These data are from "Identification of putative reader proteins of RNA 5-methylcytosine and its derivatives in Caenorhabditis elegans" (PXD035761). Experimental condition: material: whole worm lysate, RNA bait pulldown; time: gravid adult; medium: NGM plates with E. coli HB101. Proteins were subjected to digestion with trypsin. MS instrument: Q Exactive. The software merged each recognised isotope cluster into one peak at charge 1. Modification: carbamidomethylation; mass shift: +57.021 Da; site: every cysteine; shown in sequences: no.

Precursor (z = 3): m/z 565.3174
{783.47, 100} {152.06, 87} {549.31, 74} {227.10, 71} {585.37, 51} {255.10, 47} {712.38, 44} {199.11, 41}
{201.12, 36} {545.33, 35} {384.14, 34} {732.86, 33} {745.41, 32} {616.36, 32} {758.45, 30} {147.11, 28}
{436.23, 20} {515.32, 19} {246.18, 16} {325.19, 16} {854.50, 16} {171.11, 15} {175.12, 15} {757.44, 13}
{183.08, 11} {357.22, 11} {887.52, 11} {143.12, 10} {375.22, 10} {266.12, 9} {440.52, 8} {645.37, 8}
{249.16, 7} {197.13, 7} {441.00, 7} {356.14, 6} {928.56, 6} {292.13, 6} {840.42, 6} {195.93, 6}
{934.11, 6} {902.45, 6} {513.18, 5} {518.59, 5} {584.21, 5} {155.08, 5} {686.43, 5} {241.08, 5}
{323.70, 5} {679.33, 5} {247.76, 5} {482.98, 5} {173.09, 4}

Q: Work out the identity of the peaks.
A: y1 +R = 175.12, y5 = 585.37, y6 +T = 686.43, y7 +P = 783.47, y8 +A = 854.50, b2 +HQ = 266.12, b4 +AV = 436.23, b5 +L = 549.31, b6 +Y = 712.38, b7 +Q = 840.42

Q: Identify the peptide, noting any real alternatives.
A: HQAVLYQAPTPTVIR (99%)

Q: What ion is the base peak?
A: m/z: 783.47 | Ion: y7 | Description: the last 7 residues (PTPTVIR), charge 1+